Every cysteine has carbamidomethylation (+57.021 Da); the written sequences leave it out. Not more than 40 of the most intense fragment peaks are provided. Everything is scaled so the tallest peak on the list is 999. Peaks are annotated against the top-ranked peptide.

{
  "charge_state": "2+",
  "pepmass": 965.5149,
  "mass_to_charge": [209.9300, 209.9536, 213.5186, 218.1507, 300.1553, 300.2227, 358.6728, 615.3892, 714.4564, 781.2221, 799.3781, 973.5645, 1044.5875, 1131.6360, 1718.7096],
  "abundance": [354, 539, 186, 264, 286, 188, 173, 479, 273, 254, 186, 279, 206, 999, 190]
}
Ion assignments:
ion	m/z
y2 +AK	218.15
y6	615.39
y7 +V	714.46
y10 +STA	973.56
y11 +A	1044.59
y12 +S	1131.64
b3 +GEL	300.16
Possible peptides:
1) GELASGGNISASTAVGNLIAK: very likely
Intensity explained: 57%
Bonds covered: 7 of 20
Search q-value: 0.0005
Protein match: Large ribosomal subunit protein uL18 (rplR, B1XJJ2)
Position in protein: 63-83

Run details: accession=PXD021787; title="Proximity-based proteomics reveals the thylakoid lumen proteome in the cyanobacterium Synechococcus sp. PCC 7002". Species listed for the study: Synechococcus sp. and Picosynechococcus sp. PCC 7002. The protease used was trypsin. The spectra were recorded on Q Exactive HF-X. Peaks come from MaxQuant's processed lists, in which most multiply charged fragments are given as 1+.